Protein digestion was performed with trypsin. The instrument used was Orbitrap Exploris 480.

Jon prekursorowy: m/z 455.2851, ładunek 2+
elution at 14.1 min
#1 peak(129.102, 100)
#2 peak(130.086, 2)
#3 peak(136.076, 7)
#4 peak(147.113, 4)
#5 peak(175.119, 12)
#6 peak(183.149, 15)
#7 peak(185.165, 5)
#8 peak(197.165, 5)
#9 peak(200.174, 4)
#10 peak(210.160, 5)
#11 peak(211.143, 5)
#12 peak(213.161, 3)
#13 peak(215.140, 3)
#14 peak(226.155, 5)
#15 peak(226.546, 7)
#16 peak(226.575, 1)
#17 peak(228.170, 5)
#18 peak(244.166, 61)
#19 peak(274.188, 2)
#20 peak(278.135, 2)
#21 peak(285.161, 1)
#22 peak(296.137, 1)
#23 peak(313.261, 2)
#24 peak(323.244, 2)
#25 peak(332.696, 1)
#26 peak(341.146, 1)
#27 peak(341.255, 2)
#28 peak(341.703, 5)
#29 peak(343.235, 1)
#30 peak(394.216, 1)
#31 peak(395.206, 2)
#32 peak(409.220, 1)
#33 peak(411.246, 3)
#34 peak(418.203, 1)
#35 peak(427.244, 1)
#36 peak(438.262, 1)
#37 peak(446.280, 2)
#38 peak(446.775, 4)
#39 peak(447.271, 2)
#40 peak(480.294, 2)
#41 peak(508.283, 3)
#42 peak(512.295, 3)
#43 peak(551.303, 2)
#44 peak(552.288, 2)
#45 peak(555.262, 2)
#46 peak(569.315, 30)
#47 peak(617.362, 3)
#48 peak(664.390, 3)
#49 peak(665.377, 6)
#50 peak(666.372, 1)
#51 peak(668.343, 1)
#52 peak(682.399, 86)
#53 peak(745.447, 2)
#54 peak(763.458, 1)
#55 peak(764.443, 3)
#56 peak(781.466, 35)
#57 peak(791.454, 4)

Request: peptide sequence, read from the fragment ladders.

Precursor m/z = 455.2851, charge = 2+, neutral mass = 908.556 Da.

y series, reading in from the C-terminus, initial value water plus a proton (19.018):
y1 175.119: +156.101 = R
y2 274.188: +99.069 = V
y3 411.246: +137.058 = H
y4 512.295: +101.049 = T
y5 569.315: +57.020 = G
y6 682.399: +113.084 = L/I
y7 781.466: +99.067 = V
Final y -> MH+: 128.10 = K

b ions in order from the N-terminus, measured from a proton (1.007):
b2 228.170: +227.163 = tentatively K + V, order unknown
b3 341.255: +113.085 = L/I

KVLGTHVR is the matched peptide, and its calculated mass is 908.556 Da. These steps cannot tell L from I.

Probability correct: 0.99
Assigned peaks:
m/z 175.119: y1
m/z 185.165: internal VL-CO
m/z 200.174: a2
m/z 210.160: b2-H2O
m/z 211.143: b2-NH3
m/z 213.161: internal VL
m/z 228.170: b2
m/z 274.188: y2
m/z 285.161: y5++
m/z 296.137: internal GTH
m/z 313.261: a3
m/z 323.244: b3-H2O
m/z 332.696: y6-H2O++
m/z 341.255: b3
m/z 341.703: y6++
m/z 394.216: y3-NH3
m/z 395.206: internal GTHV
m/z 409.220: internal LGTH
m/z 411.246: y3
m/z 446.280: parent-H2O++
m/z 446.775: parent-NH3++
m/z 512.295: y4
m/z 551.303: y5-H2O
m/z 552.288: y5-NH3
m/z 569.315: y5
m/z 664.390: y6-H2O
m/z 665.377: y6-NH3
m/z 682.399: y6
m/z 763.458: y7-H2O
m/z 764.443: y7-NH3
m/z 781.466: y7